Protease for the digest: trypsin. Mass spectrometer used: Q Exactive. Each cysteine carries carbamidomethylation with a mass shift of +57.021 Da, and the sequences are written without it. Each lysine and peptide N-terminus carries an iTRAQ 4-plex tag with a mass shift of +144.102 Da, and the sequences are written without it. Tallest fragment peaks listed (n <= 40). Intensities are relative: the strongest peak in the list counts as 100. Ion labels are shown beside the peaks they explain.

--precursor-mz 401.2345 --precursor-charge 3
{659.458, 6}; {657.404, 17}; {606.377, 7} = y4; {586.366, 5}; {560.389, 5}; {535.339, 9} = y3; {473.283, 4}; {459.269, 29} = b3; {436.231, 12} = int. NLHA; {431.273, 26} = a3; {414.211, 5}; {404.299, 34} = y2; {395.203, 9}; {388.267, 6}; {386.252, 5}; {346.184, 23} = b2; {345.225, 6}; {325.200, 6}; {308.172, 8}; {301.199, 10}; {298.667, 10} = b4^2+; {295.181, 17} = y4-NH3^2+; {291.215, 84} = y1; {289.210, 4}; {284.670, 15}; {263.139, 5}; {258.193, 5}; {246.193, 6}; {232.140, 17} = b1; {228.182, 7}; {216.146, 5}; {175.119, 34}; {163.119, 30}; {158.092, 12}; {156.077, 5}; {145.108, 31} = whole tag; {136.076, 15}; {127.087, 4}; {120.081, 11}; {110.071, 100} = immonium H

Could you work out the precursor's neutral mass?
1200.682 Da, from (m/z − 1.00728) × 3.

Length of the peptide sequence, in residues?
8 residues in total.

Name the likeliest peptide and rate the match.
SNLHAMIK 90%

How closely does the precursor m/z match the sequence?
The m/z should be 401.2370 in theory, so the error is -6.3 ppm.